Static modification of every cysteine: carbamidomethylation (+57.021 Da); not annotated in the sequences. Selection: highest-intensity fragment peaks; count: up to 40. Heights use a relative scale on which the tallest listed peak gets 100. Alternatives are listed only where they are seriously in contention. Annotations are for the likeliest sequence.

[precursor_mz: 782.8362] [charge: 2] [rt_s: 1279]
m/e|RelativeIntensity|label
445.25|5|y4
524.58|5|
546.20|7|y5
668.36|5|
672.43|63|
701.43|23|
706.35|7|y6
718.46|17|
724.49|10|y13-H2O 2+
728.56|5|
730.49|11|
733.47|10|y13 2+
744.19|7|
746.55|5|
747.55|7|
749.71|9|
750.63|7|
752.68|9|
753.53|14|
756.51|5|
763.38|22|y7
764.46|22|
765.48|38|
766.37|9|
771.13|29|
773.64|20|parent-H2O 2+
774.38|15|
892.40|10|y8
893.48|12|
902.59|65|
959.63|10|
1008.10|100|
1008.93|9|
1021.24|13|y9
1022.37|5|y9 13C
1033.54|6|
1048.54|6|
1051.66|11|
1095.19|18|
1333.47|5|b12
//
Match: VSNNEEEGCTNVGR
Match probability: 0.90
Elemental formula: C59H97N21O27S; Calculated mass: 1563.6583 Da; Matched intensity: 17%; Bond coverage: 8 of 13; Precursor neutral mass: 1563.658 Da; Stretches of unproven order: S2-E5, N11-V12, G13-R14

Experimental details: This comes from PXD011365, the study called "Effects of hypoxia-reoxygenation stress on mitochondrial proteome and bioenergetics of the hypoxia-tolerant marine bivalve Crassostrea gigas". Species of origin: Magallana gigas. Experimental condition: material: gill mitochondria; extract: phosphoprotein-enriched mitochondrial proteins. Protease used: trypsin. MS2 fragmentation method: CID. MS2 resolution: low (0.5 m/z tolerance).